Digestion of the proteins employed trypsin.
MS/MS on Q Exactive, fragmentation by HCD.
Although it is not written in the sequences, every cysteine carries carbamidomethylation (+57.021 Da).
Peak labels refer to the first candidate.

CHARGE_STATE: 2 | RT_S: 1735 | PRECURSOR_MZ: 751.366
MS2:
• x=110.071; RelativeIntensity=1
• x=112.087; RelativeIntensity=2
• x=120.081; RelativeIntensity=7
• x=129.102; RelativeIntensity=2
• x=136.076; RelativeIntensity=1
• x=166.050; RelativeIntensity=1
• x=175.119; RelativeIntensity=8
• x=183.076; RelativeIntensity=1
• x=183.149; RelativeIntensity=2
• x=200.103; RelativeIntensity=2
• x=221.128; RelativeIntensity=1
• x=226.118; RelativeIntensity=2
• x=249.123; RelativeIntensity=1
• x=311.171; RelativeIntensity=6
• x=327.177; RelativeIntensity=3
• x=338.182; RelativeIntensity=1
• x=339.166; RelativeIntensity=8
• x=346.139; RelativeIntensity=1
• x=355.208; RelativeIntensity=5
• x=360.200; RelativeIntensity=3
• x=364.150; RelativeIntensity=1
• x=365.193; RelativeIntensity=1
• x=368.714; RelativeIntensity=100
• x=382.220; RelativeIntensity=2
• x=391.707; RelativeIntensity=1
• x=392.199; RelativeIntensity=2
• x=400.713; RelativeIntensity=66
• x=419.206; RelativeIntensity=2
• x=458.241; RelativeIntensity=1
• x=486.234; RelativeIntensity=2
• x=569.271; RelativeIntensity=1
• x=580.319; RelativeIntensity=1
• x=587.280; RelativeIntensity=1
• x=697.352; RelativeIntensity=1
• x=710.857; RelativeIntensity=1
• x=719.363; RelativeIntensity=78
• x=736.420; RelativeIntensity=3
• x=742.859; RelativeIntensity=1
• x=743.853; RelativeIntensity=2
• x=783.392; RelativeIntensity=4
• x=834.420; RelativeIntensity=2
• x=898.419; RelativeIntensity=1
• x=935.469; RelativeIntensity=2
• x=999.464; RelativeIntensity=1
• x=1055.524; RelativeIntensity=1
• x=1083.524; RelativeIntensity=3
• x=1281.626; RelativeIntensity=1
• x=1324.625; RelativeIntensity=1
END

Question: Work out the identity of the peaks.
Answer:
y1	175.119
y3	419.206
y6^2	400.713
b3	339.166
b4	486.234
b5	587.280
b9	1083.524
y3-CH4SO	355.208
y6-CH4SO	736.420
y6-NH3	783.392
y6-CH4SO^2	368.714
y6-NH3^2	392.199
y7-NH3	898.419
y8-NH3	999.464
b5-H2O	569.271
a3	311.171
a4	458.241
a9	1055.524
precursor-CH4SO^2	719.363
int FTD-H2O	346.139
int FTD	364.150
int PQR	382.220
immonium R-NH3	112.087
immonium F	120.081

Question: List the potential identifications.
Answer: [-17.0265]-QNIFTDPQRPM[+15.9949]R (99%)

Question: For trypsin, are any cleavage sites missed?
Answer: No missed cleavages.

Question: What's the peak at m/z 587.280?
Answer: Assignment for m/z 587.280: b5, i.e. the first 5 residues (QNIFT), charge 1+.

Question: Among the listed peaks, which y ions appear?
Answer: y1, y3 and y6.